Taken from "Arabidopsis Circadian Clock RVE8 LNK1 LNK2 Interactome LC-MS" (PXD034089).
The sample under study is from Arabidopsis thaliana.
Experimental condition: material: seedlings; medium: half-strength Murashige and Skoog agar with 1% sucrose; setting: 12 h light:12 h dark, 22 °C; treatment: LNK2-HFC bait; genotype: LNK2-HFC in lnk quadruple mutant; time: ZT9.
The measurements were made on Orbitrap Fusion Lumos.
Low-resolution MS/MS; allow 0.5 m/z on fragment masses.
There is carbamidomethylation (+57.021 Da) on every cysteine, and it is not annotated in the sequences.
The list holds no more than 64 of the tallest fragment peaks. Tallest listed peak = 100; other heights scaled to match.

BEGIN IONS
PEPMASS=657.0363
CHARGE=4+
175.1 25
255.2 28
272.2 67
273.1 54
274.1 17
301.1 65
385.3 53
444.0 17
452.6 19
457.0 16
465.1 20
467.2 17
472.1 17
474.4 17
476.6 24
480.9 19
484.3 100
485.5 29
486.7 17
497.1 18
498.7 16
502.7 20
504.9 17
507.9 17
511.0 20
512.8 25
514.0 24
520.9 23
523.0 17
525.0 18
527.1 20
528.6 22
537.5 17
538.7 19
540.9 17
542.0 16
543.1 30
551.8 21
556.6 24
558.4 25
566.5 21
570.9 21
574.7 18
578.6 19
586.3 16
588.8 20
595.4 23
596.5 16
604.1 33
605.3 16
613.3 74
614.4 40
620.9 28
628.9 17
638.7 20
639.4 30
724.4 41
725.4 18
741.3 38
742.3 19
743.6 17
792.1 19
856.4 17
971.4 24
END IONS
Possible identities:
- HYTSDTSHS[Phospho]NKTSQDDQEVIPR (45%)
- HYTSDTS[Phospho]HSNKTSQDDQEVIPR (15%)
- HYTSDT[Phospho]SHSNKTSQDDQEVIPR (10%)
- HYTSDTSHSNKTS[Phospho]QDDQEVIPR (10%)
- something else (20%)
The peaks do not settle the modification site.
Neutral mass: 2624.116 Da
Matched peaks under the best match: {"484.3": "y4", "613.3": "y5", "272.2": "y2", "301.1": "b2", "385.3": "y3", "724.4": "y6-NH3", "741.3": "y6", "604.1": "b5", "485.5": "y4 M+1", "620.9": "b11-H3PO4^2", "175.1": "y1", "971.4": "y8", "556.6": "b10-H3PO4^2", "465.1": "b8^2", "742.3": "y6 M+1", "725.4": "y6-NH3 M+1", "856.4": "y7", "605.3": "b5 M+1"}